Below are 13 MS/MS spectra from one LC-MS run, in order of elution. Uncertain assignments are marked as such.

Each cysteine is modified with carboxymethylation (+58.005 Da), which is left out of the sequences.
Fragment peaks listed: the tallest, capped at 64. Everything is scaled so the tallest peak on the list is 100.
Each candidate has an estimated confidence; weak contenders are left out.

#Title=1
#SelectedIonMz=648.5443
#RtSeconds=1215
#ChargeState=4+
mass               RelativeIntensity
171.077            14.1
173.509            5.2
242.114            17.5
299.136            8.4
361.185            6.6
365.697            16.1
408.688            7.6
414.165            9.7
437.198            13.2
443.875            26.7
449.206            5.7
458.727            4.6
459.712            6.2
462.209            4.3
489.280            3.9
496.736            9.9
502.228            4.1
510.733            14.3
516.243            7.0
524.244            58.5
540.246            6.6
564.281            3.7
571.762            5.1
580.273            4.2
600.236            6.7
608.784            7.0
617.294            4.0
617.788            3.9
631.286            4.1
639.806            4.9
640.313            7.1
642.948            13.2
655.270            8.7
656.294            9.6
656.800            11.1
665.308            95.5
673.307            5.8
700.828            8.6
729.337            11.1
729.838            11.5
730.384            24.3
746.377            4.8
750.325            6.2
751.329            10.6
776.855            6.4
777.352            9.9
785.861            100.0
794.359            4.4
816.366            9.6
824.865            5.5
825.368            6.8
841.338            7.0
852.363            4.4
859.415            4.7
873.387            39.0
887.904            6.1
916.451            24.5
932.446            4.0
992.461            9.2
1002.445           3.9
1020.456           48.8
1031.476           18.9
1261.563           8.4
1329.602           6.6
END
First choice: no confident match

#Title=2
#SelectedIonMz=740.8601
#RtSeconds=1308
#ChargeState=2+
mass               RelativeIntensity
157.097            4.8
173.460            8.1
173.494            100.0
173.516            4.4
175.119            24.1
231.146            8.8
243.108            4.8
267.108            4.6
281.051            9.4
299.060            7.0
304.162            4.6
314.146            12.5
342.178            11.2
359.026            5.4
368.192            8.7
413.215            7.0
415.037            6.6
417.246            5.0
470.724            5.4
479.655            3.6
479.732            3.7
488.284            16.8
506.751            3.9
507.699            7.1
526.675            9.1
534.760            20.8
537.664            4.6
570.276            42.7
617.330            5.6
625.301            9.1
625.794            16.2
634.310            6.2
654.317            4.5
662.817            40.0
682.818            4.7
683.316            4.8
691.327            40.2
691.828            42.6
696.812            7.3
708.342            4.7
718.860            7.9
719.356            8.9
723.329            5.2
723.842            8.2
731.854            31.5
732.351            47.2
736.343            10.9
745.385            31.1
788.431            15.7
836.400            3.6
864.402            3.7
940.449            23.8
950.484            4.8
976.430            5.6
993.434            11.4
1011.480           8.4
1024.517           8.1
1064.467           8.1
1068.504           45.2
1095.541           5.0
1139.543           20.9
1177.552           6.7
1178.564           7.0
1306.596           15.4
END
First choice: no peptide assigned

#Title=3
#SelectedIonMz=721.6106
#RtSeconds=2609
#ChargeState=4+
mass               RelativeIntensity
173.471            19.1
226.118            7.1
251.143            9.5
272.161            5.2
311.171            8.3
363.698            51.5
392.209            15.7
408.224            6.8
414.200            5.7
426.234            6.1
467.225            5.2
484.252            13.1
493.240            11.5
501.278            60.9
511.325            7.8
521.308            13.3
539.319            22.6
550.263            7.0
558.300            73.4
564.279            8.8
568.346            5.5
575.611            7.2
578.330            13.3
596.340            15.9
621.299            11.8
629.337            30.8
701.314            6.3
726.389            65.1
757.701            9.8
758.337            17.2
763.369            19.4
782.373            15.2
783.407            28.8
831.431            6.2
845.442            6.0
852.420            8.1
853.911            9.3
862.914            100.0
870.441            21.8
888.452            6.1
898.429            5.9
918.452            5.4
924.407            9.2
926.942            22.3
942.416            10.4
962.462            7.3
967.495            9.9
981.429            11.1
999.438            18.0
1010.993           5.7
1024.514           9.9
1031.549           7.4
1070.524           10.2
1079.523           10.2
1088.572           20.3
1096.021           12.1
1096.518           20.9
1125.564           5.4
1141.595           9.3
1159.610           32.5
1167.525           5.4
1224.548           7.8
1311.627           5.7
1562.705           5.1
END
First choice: (-17.03)-QVQQELQELEM(+15.99)QIQQLSSELQAQR, 65%
Peak assignments:
a3 311.171
y6-H2O++ 363.698
b4 467.225
y6-H2O 726.389
y7 831.431
y8 918.452
y9 1031.549
b9 1079.523
y10-H2O 1141.595
y10 1159.610

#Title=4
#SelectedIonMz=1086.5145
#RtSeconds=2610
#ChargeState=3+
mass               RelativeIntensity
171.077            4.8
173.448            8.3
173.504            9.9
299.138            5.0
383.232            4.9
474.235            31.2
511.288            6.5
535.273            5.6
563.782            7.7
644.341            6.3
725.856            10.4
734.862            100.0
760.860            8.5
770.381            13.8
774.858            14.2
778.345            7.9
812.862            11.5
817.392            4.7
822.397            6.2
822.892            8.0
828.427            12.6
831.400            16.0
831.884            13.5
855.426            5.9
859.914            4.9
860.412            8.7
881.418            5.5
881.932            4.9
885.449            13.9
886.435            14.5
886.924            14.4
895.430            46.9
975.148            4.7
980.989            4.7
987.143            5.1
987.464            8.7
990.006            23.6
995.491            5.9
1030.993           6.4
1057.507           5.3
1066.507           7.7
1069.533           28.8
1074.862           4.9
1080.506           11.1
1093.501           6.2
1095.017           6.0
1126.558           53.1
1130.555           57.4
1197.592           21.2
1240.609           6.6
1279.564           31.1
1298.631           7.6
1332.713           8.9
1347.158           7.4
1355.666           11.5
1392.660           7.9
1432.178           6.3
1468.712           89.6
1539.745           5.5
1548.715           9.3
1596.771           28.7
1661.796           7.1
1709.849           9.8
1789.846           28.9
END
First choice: unidentified

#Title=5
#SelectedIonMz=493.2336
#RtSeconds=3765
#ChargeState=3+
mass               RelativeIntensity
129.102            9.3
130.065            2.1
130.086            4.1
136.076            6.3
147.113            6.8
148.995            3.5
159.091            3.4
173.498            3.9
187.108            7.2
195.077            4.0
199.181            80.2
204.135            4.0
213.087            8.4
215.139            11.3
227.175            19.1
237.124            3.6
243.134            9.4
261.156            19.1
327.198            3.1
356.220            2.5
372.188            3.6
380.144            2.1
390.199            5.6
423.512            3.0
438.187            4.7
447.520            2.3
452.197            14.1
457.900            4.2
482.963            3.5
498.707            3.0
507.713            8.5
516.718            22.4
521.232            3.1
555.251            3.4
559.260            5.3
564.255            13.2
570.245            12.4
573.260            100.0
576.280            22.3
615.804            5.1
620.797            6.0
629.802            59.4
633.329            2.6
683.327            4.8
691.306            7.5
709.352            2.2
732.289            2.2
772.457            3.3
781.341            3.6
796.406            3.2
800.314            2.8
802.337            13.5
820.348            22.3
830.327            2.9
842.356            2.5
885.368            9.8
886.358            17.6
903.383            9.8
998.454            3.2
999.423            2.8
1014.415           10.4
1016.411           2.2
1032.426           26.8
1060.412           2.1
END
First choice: unidentified

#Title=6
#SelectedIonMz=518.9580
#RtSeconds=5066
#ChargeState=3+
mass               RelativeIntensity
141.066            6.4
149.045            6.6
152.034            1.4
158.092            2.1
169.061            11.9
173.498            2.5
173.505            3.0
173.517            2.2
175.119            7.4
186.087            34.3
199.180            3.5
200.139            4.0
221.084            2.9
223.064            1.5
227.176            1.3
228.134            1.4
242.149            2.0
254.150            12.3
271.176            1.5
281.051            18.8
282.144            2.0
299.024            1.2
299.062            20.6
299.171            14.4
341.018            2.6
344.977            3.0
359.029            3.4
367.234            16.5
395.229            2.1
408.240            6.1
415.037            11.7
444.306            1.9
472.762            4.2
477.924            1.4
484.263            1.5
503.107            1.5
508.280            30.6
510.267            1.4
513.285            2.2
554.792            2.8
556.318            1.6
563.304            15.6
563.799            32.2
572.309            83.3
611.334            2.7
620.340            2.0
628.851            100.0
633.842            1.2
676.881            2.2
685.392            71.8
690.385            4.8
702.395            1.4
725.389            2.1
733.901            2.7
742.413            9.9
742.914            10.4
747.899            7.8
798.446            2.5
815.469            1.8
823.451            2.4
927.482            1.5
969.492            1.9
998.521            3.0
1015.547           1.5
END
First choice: none found

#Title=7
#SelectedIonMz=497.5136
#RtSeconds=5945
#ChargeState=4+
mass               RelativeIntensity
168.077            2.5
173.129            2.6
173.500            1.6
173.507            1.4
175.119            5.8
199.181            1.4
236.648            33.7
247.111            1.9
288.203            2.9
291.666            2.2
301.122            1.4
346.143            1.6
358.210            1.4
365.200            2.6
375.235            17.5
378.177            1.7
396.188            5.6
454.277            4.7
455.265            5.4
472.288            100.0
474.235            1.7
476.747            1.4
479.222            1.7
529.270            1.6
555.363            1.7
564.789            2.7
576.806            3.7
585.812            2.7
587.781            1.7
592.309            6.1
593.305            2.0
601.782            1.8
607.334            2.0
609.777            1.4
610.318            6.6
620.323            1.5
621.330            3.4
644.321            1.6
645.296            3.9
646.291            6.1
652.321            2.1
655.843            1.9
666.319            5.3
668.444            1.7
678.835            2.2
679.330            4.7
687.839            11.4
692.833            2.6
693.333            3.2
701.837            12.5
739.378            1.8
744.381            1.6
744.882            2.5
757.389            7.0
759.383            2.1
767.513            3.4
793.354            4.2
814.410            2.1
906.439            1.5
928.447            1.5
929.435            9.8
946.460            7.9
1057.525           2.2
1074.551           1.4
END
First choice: no peptide assigned

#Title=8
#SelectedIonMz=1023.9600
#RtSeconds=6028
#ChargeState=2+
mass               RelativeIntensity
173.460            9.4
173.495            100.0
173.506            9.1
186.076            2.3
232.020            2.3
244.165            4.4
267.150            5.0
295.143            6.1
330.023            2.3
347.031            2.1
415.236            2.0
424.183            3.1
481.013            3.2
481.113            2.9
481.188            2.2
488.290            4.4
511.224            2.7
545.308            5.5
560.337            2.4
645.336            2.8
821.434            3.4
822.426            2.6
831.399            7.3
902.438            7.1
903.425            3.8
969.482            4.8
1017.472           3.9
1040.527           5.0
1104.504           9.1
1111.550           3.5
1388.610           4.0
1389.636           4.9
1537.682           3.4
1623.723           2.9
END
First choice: no confident match

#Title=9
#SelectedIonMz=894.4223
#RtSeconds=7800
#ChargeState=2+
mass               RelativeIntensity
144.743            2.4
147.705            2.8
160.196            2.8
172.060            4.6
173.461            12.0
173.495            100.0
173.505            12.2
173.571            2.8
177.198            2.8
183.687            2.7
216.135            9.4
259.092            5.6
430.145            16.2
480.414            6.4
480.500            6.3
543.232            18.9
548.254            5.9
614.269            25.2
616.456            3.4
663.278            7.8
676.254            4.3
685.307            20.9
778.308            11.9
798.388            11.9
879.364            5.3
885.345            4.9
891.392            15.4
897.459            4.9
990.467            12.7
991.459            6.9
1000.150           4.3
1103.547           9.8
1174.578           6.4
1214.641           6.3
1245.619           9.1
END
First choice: GARCPRTPSSCRPAGR, 45%
Peak assignments:
b5 543.232
y8 891.392
y11 1245.619

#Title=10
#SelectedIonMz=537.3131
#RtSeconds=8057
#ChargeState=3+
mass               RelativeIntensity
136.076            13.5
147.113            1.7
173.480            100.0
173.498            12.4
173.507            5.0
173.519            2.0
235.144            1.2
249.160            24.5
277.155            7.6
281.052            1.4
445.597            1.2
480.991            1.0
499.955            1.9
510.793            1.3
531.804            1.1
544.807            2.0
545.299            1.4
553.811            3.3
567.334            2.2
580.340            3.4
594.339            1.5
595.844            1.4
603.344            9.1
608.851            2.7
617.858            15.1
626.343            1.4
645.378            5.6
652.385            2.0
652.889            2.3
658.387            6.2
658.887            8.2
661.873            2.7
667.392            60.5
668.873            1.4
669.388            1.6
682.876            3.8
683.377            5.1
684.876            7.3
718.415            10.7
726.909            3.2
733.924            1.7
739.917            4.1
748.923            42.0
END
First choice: no reliable match

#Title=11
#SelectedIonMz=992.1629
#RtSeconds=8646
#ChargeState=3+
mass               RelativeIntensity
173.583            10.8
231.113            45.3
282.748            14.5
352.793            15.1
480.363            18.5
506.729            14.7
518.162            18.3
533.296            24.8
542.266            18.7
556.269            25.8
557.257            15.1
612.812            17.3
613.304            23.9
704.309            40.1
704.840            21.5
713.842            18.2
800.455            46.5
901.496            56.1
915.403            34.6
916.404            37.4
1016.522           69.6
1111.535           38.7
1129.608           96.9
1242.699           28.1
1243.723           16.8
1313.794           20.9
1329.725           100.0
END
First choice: no confident match

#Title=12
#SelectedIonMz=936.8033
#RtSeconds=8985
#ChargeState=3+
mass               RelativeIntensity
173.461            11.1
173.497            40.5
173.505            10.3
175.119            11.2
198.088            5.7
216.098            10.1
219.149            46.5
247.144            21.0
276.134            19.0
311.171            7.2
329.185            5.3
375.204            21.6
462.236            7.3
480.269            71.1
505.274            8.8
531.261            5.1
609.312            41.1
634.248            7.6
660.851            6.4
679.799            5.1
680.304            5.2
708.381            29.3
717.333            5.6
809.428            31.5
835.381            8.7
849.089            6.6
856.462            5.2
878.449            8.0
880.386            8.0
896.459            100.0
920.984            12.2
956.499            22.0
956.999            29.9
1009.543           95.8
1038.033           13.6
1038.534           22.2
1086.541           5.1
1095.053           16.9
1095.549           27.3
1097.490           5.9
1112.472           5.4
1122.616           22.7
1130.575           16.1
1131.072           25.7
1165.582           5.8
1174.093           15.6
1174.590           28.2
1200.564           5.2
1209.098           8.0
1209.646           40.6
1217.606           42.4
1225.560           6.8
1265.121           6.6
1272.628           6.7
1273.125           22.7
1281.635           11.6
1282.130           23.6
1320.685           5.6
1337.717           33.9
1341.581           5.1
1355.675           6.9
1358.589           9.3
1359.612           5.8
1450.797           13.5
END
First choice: VFQSSANYAENFIQSIISTVEPAHR, 99%
Mass error: +0.1 ppm
Cleavages seen: 19 of 24
Peak assignments:
y1 175.119
int(QS-H2O) 198.088
int(QS) 216.098
a2 219.149
b2 247.144
int(FQ) 276.134
int(IQS-H2O) 311.171
int(IQS) 329.185
b3 375.204
b4 462.236
y4 480.269
y9++ 505.274
b5-H2O 531.261
y5 609.312
y12-NH3++ 660.851
y6 708.381
y7 809.428
y15++ 856.462
y8-H2O 878.449
b8-NH3 880.386
y8 896.459
y16++ 920.984
y17++ 956.499
y17++ isotope 956.999
y9 1009.543
y18++ 1038.033
y18++ isotope 1038.534
y19-NH3++ 1086.541
y19++ 1095.053
y19++ isotope 1095.549
b10 1097.490
y10 1122.616
y20++ 1130.575
y20++ isotope 1131.072
y21-NH3++ 1165.582
y21++ 1174.093
y21++ isotope 1174.590
y22-NH3++ 1209.098
y22++ 1217.606
y23-H2O++ 1272.628
y23-NH3++ 1273.125
y23++ 1281.635
y23++ isotope 1282.130
y12-NH3 1320.685
y12 1337.717
b12-NH3 1341.581
b12 1358.589
y13 1450.797

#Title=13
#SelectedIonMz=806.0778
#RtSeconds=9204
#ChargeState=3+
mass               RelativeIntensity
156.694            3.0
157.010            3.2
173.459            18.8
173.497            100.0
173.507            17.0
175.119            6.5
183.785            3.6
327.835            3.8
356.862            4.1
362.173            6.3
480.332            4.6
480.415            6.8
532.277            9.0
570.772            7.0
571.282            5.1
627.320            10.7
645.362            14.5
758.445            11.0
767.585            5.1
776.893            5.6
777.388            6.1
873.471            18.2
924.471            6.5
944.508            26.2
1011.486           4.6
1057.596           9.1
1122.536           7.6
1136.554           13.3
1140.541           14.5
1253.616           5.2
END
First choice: none found

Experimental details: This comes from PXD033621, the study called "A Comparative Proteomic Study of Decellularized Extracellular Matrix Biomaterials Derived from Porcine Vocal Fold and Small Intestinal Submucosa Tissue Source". The sample was sourced from Sus scrofa. The study compares the proteomes of decellularized extracellular matrix (dECM) biomaterials from two porcine tissue sources. Native vocal fold tissue, vocal fold dECM, and a commercial small intestinal submucosa dECM were each analysed in six runs. Recorded for this sample: material: vocal fold; treatment: native (not decellularized). Proteolysis: trypsin. Instrument = Orbitrap Fusion.